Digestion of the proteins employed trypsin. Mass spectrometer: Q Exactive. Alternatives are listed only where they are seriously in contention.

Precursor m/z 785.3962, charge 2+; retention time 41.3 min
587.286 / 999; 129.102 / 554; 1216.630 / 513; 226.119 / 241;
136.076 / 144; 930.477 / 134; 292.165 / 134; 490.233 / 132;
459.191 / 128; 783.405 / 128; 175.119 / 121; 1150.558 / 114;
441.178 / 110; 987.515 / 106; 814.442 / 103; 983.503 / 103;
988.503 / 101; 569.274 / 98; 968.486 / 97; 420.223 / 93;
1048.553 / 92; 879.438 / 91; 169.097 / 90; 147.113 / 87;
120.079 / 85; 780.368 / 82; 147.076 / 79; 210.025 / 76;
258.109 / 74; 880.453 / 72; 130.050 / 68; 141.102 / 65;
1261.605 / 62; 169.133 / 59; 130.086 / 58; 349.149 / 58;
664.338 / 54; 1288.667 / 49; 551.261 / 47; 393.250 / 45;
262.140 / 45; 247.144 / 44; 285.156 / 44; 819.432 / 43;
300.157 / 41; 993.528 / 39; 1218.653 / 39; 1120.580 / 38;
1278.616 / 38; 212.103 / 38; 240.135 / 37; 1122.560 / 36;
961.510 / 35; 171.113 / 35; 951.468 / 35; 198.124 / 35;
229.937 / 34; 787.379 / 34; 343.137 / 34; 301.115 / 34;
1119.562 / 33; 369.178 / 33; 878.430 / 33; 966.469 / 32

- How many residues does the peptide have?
  The peptide has 13 residues.

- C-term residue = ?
  Lysine [K].

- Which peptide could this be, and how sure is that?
  YKQGYFPVPPMDK (99%)

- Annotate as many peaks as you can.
  147.113 y1, 262.140 y2, 490.233 y4, 587.286 y5, 783.405 y7, 930.477 y8, 1150.558 y10, 1278.616 y11, 292.165 b2, 420.223 b3, 787.379 b6, 983.503 b8, 129.102 y1-H2O, 130.086 y1-NH3, 569.274 y5-H2O, 1261.605 y11-NH3, 966.469 b8-NH3, 349.149 internal-QGY, 441.178 internal-PPMD, 120.079 imm. F, 136.076 imm. Y

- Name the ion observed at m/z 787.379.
  The ion at m/z 787.379 is b6, corresponding to the first 6 residues (YKQGYF), charge 1+.